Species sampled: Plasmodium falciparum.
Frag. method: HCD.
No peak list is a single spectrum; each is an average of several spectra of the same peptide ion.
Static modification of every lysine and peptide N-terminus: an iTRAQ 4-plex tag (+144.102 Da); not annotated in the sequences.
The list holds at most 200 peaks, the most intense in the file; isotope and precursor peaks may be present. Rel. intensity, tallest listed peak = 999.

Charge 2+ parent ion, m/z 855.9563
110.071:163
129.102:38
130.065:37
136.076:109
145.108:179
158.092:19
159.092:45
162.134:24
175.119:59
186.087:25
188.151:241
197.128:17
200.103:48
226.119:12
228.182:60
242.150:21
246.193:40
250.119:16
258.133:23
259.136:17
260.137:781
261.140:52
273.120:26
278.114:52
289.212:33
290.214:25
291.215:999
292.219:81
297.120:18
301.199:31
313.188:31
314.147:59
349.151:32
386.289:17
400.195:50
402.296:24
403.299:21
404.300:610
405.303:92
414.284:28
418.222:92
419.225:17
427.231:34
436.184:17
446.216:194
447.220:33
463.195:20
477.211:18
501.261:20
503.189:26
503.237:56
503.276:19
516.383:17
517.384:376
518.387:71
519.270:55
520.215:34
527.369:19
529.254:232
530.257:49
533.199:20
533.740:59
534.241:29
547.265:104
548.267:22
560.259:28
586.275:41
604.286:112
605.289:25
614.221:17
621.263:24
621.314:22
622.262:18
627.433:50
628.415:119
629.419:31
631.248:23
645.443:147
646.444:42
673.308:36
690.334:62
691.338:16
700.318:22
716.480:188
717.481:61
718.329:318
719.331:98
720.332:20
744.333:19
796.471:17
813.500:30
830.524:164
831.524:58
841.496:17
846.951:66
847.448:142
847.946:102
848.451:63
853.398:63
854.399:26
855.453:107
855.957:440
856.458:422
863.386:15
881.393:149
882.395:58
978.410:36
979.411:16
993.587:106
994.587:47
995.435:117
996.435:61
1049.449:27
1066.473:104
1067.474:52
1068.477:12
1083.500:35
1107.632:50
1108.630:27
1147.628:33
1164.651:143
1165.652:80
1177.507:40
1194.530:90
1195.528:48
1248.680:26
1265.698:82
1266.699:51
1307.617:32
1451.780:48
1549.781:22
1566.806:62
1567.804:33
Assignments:
y1: 291.215
y2: 404.300
y3: 517.384
y4: 645.443
y5: 716.480
y6: 830.524
y7: 993.587
y8: 1107.632
y9: 1164.651
y10: 1265.698
y11: 1451.780
b1: 260.137
b2: 446.216
b3: 547.265
b4: 604.286
b5: 718.329
b6: 881.393
b7: 995.435
b8: 1066.473
b9: 1194.530
b10: 1307.617
y2-H2O: 386.289
y4-H2O: 627.433
y4-NH3: 628.415
y6-NH3: 813.500
y9-NH3: 1147.628
y10-NH3: 1248.680
b3-H2O: 529.254
b4-H2O: 586.275
b5-H2O: 700.318
b6-H2O: 863.386
b7-NH3: 978.410
b8-NH3: 1049.449
b9-NH3: 1177.507
a2: 418.222
a3: 519.270
a5: 690.334
a6: 853.398
precursor-H2O++: 846.951
precursor-NH3++: 847.448
precursor++: 855.957
int. NA-CO: 158.092
int. NA: 186.087
int. AQ: 200.103
int. QL: 242.150
int. NY-CO: 250.119
int. TGN: 273.120
int. NY: 278.114
int. AQL: 313.188
int. NAQ: 314.147
int. YNA: 349.151
int. NAQL: 427.231
int. TGNY: 436.184
int. NYNA: 463.195
int. YNAQ: 477.211
Imm-Y: 136.076
Imm-W: 159.092
whole tag: 145.108
b1 isotope: 261.140
y1 isotope: 292.219
y2 isotope: 405.303
a2 isotope: 419.225
b2 isotope: 447.220
y3 isotope: 518.387
b3-H2O isotope: 530.257
b3 isotope: 548.267
b4 isotope: 605.289
y4-NH3 isotope: 629.419
y4 isotope: 646.444
a5 isotope: 691.338
y5 isotope: 717.481
b5 isotope: 719.331
b5 2nd isotope: 720.332
y6 isotope: 831.524
precursor-NH3++ isotope: 847.946
precursor-NH3++ 2nd isotope: 848.451
a6 isotope: 854.399
precursor++ isotope: 856.458
b6 isotope: 882.395
b7-NH3 isotope: 979.411
y7 isotope: 994.587
b7 isotope: 996.435
b8 isotope: 1067.474
b8 2nd isotope: 1068.477
y8 isotope: 1108.630
y9 isotope: 1165.652
b9 isotope: 1195.528
y10 isotope: 1266.699
ID: DWTGNYNAQLLK [0.99]
Modifications: only the fixed ones | Share of listed intensity explained: 84% | Bond coverage: 11 of 11 | Stretches of unproven order: none